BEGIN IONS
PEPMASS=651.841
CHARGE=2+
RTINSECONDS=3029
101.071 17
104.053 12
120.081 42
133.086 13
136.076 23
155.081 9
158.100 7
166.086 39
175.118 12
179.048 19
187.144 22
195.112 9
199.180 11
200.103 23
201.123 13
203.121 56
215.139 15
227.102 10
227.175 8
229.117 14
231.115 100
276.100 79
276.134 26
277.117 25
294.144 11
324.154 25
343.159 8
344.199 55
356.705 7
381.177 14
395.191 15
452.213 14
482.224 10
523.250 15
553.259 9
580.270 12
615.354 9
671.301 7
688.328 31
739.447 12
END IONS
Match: MVIITGPPEAQF
Posterior probability: 0.85
Modified residues: none
Formula: C60H95N13O17S
Theoretical neutral mass: 1301.6690 Da
Bonds covered: 5 of 11
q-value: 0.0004
Neutral mass: 1301.667 Da
Stretches of unproven order: M1-V2, I4-G6, P7-A10
Matched peaks:
y1	166.086
y2	294.144
y6	688.328
b2	231.115
b3	344.199
b6	615.354
y2-H2O	276.134
y2-NH3	277.117
y6-NH3	671.301
a2	203.121
GP internal	155.081
IT-CO internal	187.144
PP internal	195.112
II-CO internal	199.180
AQ internal	200.103
IT internal	215.139
PE internal	227.102
II internal	227.175
PPE internal	324.154
GPPE internal	381.177
PPEA internal	395.191
PPEAQ internal	523.250
immonium Q	101.071
immonium M	104.053
immonium F	120.081

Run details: Sample organism: Homo sapiens. Experimental condition: strain: HEK293T; material: cell lysate; extract: anti-FLAG immunoprecipitate, 3×FLAG peptide eluate; time: 48 h after transfection. The proteins had been digested by trypsin. Mass spectrometer Q Exactive HF, fragmentation HCD.